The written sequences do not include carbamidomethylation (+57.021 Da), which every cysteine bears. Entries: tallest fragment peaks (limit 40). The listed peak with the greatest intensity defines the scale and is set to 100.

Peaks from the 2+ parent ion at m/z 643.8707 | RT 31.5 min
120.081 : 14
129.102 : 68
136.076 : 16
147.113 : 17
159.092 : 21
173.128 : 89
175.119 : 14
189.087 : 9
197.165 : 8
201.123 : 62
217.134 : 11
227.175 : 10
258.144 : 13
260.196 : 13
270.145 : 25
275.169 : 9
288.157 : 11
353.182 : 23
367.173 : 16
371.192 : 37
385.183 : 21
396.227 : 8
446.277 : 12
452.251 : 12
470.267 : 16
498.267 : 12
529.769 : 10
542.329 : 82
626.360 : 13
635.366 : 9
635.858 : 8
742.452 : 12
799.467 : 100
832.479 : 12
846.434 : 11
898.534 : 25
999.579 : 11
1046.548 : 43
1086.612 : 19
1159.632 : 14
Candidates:
#1 SLSTVGVTPGLQK	99%
Modified residues: none
Calculated mass: 1285.7242 Da
Error: +2.1 ppm
Protein's organism: Psylliodes chrysocephalus
Observed mass: 1285.727 Da
Order not fixed by the main ion series: S1-L2, V7-T8, P9-L11
Peak annotations:
* 799.467 = y8
* 173.128 = a2
* 542.329 = y5
* 129.102 = y1-H2O
* 201.123 = b2
* 371.192 = b4-H2O
* 270.145 = b3-H2O
* 898.534 = y9
* 1086.612 = y11
* 147.113 = y1
* 470.267 = b5-H2O
* 626.360 = b7-H2O
* 258.144 = y2-NH3
* 742.452 = y7
* 999.579 = y10
* 288.157 = b3
* 275.169 = y2
* 189.087 = internal ST
* 635.366 = precursor-NH3++
* 396.227 = internal PGLQ

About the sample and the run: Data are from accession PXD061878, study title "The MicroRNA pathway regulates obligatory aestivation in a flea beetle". Species: Psylliodes chrysocephalus. Experimental condition: material: whole body, adult females (pool of 4). The digesting enzyme was trypsin. Which instrument and fragmentation? Q Exactive and HCD.